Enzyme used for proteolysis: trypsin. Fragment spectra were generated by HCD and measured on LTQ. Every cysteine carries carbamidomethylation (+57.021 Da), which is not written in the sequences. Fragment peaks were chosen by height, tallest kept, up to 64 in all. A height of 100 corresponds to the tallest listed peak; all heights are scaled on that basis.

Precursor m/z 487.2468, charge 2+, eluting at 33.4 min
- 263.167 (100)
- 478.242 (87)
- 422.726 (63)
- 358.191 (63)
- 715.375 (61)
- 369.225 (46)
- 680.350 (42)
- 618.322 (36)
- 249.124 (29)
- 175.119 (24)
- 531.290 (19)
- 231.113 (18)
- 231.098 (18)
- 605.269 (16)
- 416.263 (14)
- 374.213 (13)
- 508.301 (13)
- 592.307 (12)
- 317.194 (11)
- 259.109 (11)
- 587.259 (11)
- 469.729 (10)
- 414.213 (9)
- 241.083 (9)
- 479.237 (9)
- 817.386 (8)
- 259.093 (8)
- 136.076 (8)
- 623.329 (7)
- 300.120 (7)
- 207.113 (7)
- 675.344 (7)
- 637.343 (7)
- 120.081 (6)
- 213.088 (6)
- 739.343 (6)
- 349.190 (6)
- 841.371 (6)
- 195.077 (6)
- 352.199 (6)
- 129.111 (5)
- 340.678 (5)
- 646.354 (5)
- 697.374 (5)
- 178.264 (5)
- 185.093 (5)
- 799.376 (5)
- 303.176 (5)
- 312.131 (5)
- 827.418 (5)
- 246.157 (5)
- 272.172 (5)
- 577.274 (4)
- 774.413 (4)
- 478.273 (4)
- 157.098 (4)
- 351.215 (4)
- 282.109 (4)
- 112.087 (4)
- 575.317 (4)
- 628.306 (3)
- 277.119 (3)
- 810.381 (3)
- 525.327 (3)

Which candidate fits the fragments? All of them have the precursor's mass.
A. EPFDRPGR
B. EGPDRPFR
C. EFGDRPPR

C
b and y ions with a match: 3 for A, 3 for B and 11 for C.

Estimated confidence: confident, 99%
Peak annotations:
* 175.119 = y1
* 272.172 = y2
* 369.225 = y3
* 525.327 = y4
* 263.167 = y4^2+
* 697.374 = y6
* 349.190 = y6^2+
* 422.726 = y7^2+
* 277.119 = b2
* 605.269 = b5
* 799.376 = b7
* 351.215 = y3-H2O
* 352.199 = y3-NH3
* 508.301 = y4-NH3
* 623.329 = y5-NH3
* 680.350 = y6-NH3
* 340.678 = y6-NH3^2+
* 827.418 = y7-NH3
* 414.213 = y7-NH3^2+
* 259.109 = b2-H2O
* 587.259 = b5-H2O
* 249.124 = a2
* 577.274 = a5
* 478.242 = precursor-H2O^2+
* 112.087 = imm. R-NH3
* 120.081 = imm. F
Another precursor seems to contribute: EEPSDVAAR (2+), giving y2 246.157, b2 259.093, y3 317.194, y4 416.263, y5 531.290, y6 618.322, y7 715.375